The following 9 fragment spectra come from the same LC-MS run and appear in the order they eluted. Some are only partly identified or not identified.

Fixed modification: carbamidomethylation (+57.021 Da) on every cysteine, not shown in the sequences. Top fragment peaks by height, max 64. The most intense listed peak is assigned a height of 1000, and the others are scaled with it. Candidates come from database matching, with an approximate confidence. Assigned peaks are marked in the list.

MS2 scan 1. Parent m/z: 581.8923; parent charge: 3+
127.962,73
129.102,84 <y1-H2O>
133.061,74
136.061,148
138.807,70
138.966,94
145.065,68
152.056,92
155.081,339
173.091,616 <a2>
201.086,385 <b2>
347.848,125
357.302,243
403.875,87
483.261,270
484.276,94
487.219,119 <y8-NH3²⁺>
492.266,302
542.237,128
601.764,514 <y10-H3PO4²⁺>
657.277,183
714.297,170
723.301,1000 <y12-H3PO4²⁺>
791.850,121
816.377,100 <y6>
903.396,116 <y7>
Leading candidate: AEDQT(ph)ESSCESHRK
Reliability: outside chance
Also possible: AEDQTES(ph)SCESHRK (outside chance); AEDQTESS(ph)CESHRK (outside chance)
These differ only in where the modification sits.

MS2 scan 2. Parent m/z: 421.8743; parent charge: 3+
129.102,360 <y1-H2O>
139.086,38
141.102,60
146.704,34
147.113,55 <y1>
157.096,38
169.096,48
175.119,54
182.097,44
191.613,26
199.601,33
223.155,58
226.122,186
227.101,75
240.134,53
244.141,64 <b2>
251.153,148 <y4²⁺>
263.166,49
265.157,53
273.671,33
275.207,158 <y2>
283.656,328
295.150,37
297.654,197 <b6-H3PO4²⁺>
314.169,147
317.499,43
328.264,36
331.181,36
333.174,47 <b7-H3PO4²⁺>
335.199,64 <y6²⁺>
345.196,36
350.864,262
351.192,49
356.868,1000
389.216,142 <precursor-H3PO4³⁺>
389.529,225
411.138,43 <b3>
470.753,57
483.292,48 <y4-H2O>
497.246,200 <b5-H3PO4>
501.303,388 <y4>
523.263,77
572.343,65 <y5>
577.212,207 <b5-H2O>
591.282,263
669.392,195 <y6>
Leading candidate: SRS(ph)PSPAPEKK
Reliability: probable
Also possible: S(ph)RSPSPAPEKK (outside chance)
These differ only in where the modification sits.
Formula: C50H87N16O20P | Theoretical neutral mass: 1262.6020 Da | Cleavages seen: 7 of 10

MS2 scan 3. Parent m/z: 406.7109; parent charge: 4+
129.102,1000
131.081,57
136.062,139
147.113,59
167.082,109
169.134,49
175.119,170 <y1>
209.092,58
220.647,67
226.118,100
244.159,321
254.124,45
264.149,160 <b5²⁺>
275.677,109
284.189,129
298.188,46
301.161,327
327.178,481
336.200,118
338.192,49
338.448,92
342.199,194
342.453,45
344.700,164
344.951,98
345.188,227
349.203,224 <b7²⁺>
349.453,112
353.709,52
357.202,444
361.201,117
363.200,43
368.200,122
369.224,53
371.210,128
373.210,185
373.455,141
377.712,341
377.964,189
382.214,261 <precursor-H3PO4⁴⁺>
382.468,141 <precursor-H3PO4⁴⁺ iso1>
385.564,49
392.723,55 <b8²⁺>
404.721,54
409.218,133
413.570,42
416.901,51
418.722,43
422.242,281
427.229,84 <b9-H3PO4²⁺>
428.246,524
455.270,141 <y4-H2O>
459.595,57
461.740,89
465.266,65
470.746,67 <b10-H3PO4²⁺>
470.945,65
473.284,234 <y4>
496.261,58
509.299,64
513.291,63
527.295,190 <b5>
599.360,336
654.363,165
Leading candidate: GRIEAVASS(ph)SLQGLR
Reliability: outside chance
Also possible: GRIEAVAS(ph)SSLQGLR (outside chance); GRIEAVASSS(ph)LQGLR (outside chance)
These differ only in where the modification sits.

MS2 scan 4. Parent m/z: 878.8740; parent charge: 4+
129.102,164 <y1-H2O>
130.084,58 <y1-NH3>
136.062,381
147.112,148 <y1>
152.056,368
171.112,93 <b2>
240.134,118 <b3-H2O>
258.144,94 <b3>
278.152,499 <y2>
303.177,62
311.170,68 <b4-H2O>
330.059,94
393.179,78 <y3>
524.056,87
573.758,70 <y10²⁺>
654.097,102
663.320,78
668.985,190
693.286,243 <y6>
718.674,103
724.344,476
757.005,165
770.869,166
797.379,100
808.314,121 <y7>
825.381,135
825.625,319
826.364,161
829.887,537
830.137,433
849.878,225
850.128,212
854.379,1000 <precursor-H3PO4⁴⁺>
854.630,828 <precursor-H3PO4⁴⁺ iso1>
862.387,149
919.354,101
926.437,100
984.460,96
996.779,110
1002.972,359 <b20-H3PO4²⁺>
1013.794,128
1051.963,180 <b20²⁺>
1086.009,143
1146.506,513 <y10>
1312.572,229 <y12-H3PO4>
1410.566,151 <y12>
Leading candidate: LGSASSS(ph)HGSIQESHKASRDPS(ph)PIQDGNEDMK
Reliability: outside chance
Also possible: LGSASSSHGSIQESHKAS(ph)RDPS(ph)PIQDGNEDMK (outside chance); LGSASSSHGSIQES(ph)HKASRDPS(ph)PIQDGNEDMK (outside chance); LGSASSSHGS(ph)IQESHKASRDPS(ph)PIQDGNEDMK (outside chance)
These differ only in where the modification sits.

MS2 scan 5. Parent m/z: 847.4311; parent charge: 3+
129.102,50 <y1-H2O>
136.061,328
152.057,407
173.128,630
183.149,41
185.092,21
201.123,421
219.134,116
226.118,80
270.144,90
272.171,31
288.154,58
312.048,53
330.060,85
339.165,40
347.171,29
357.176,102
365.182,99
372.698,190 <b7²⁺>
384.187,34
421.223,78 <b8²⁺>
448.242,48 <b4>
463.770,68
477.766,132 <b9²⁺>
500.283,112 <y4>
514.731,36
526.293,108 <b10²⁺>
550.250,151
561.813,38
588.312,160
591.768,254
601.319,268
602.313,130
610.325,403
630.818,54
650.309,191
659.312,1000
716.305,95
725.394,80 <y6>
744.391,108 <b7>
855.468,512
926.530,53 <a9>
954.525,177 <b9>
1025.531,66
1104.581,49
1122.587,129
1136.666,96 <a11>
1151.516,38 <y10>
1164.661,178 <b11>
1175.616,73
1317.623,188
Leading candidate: RPGHPAQPLPLPQTASS(ph)PQPQQK
Reliability: uncertain
Also possible: RPGHPAQPLPLPQTAS(ph)SPQPQQK (outside chance); RPGHPAQPLPLPQT(ph)ASSPQPQQK (outside chance)
These differ only in where the modification sits.

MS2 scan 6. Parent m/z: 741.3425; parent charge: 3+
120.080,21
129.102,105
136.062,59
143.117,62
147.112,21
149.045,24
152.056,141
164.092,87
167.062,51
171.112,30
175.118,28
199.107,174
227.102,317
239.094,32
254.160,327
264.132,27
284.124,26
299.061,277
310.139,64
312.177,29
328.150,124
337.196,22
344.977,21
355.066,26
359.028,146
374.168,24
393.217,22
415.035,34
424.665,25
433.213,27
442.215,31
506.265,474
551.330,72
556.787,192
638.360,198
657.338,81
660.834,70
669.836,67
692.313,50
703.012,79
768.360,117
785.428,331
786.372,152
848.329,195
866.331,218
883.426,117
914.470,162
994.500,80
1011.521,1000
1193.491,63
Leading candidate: no peptide assigned

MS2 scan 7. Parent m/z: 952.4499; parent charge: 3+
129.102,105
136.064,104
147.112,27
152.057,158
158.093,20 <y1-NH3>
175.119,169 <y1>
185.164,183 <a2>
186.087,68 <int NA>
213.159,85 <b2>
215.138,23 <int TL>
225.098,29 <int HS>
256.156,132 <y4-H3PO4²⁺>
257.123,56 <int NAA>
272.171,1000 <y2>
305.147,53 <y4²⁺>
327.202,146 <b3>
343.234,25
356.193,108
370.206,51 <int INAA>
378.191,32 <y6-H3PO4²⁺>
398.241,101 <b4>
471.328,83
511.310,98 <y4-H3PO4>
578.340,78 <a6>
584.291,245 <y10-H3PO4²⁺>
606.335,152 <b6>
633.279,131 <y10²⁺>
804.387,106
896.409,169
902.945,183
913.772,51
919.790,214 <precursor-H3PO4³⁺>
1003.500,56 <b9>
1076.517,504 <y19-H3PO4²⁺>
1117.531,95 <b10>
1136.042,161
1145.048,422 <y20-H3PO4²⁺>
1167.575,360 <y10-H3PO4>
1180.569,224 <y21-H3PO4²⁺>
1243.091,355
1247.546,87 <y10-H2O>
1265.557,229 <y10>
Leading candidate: VINAAHSFYNGTTTLPISDEDRT(ph)PR
Reliability: secure
Formula: C120H188N35O44P | Theoretical neutral mass: 2854.3287 Da | Cleavages seen: 10 of 24 | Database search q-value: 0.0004

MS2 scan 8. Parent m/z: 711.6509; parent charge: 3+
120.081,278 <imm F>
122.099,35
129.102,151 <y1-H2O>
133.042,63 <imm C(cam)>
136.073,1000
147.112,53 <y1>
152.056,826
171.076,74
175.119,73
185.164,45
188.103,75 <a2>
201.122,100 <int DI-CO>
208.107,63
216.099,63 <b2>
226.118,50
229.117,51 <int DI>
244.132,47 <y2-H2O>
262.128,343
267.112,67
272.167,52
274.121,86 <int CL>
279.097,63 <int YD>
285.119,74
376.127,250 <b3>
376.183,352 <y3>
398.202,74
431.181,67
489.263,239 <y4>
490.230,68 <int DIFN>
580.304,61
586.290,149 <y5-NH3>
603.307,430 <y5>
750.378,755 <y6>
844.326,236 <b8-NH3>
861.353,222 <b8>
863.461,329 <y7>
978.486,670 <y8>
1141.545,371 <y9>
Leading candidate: NTCLGSNNMYDIFNLNDK
Reliability: secure
Formula: C89H137N25O32S2 | Theoretical neutral mass: 2131.9303 Da | Cleavages seen: 11 of 17 | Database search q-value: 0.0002

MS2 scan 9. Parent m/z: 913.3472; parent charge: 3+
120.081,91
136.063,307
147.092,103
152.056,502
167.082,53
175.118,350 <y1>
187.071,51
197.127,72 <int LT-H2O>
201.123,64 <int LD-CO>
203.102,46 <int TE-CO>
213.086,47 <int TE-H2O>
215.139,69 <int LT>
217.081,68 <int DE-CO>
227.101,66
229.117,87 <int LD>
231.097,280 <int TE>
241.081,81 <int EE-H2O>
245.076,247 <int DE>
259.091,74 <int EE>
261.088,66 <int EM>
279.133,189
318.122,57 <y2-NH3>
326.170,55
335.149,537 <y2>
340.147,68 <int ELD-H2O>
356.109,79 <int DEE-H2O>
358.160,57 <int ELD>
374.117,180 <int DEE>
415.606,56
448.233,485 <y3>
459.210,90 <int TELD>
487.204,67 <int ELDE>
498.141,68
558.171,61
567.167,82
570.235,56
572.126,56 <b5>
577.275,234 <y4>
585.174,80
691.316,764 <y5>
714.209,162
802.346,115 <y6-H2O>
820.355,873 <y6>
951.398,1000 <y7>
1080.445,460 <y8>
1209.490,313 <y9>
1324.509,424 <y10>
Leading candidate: SS(ph)SDDEEQLTELDEEMENEICR
Reliability: outside chance
Also possible: SSS(ph)DDEEQLTELDEEMENEICR (outside chance); S(ph)SSDDEEQLTELDEEMENEICR (outside chance); SSSDDEEQLT(ph)ELDEEMENEICR (outside chance)
These differ only in where the modification sits.

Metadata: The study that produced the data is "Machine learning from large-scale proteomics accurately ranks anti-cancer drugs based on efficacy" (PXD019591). Biological source: Homo sapiens. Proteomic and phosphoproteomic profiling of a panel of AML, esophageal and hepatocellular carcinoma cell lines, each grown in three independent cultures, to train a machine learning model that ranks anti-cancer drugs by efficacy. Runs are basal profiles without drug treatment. Recorded for this sample: material: cancer cell line. The digestion used trypsin. Instrument | Q Exactive Plus.